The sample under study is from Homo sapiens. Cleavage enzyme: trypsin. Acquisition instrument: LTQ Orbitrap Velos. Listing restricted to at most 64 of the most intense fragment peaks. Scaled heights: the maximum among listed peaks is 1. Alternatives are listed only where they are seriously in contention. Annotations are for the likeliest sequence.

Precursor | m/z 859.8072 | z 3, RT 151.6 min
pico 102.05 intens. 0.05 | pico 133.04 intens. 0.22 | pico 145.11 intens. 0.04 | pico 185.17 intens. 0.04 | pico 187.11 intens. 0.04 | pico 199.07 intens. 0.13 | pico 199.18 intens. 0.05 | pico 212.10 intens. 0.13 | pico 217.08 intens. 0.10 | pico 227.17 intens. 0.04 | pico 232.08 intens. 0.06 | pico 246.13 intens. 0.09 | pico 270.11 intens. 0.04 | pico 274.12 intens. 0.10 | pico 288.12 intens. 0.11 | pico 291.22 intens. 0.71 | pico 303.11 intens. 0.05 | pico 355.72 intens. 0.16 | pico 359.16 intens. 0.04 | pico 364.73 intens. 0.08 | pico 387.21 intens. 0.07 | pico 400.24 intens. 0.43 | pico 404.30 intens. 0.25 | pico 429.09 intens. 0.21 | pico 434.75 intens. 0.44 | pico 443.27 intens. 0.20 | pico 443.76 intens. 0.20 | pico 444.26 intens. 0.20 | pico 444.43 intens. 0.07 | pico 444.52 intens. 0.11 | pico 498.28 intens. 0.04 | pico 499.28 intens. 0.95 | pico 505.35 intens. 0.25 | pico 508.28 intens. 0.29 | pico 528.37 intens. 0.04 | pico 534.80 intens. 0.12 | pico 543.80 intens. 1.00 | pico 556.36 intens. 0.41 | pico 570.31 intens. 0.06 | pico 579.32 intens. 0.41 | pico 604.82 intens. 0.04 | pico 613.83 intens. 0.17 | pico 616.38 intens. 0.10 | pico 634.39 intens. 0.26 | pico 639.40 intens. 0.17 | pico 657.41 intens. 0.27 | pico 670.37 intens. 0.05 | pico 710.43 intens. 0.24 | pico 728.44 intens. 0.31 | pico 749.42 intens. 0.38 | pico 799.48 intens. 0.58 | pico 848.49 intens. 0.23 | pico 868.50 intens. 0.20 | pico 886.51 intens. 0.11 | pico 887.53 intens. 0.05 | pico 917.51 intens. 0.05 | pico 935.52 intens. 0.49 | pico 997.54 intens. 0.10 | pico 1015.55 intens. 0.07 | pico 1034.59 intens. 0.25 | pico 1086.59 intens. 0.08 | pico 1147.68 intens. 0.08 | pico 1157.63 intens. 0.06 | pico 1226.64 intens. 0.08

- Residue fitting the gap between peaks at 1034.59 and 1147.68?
  Difference 113.09, in line with leucine or isoleucine (L/I) (residue mass 113.08).

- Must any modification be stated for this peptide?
  Yes. Present: an iTRAQ 4-plex tag on the N-terminus, carbamidomethylation on C12 and an iTRAQ 4-plex tag on K22.

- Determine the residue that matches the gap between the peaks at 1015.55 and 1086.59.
  The gap equals 71.04 and corresponds to alanine (A), which has a residue mass of 71.04.

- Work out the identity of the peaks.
  291.22: y1 +K[+144.1021], 404.30: y2 +I, 505.35: y3 +T, 634.39: y4 +E, 749.42: y5 +D, 848.49: y6 +V, 935.52: y7 +S, 1034.59: y8 +V, 1147.68: y9 +I, 443.27: b3 +[+144.1021]-INA, 556.36: b4 +L, 657.41: b5 +T, 728.44: b6 +A, 799.48: b7 +A, 886.51: b8 +S, 1015.55: b9 +E, 1086.59: b10 +A, 1157.63: b11 +A, 616.38: y4-H2O, 917.51: y7-H2O, 639.40: b5-H2O, 710.43: b6-H2O, 868.50: b8-H2O, 997.54: b9-H2O, 528.37: a4, 187.11: internal VS, 199.07: internal SE-H2O, 199.18: internal LI-CO, 217.08: internal SE, 227.17: internal LI, 232.08: internal AC[+57.0215], 246.13: internal C[+57.0215]L-CO, 270.11: internal ASE-H2O, 274.12: internal C[+57.0215]L, 288.12: internal ASE, 303.11: internal AAC[+57.0215], 359.16: internal AASE, 387.21: internal C[+57.0215]LI, 102.05: Imm-E, 133.04: Imm-C(cam), 145.11: tag ion

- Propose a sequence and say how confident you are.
  [+144.1021]-INALTAASEAAC[+57.0215]LIVSVDETIK[+144.1021]
Estimated probability: 99%

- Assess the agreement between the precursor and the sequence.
  The expected m/z is 859.8064, making the error +0.9 ppm.